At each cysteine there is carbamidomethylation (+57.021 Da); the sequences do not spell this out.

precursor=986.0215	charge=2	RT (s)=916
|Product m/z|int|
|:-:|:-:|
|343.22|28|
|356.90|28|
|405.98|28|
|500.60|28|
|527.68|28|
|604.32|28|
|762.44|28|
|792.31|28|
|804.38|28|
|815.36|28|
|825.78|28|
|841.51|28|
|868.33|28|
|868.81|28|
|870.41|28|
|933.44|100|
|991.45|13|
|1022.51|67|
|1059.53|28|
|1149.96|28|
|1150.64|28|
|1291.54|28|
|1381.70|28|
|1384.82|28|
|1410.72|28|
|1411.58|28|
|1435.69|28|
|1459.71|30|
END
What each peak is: b9 (1022.51), b10 +K (1150.64), b12 +PY (1410.72), y7-NH3 (804.38)
Shortlist:
#1 VQNESLHTIKPYLSDAR - 60%
Observed mass: 1970.028 Da

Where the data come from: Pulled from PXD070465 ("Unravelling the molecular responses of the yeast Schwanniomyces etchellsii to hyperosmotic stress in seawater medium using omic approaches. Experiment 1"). The sample: organism: Schwanniomyces etchellsii; strain: CECT 11406; material: yeast cells. Proteolytic enzyme: trypsin. Which instrument? TripleTOF 6600+.